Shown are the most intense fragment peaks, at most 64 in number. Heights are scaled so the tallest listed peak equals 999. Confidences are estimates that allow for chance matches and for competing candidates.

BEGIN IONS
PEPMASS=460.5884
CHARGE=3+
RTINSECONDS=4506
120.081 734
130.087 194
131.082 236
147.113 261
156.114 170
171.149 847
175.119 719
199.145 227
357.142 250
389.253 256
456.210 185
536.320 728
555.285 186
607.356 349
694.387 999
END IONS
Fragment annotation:
694.387,y6
171.149,a2
120.081,Imm-F
536.320,y4
175.119,y1
607.356,y5
389.253,y3
199.145,b2
555.285,b6-H2O
Interpretation: VVSDATLSAFTLR
Match probability: 0.99
Chemical formula: C61H102N16O20; Monoisotopic mass: 1378.7456 Da; Bond coverage: 6 of 12; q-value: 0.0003; Residues whose order the peaks leave open: S3-L7, T11-L12

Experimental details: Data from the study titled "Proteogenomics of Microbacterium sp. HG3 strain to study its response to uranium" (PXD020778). Sample from Microbacterium sp. Sample details: strain: HG3. Digestion enzyme: trypsin. Measured on Q Exactive HF.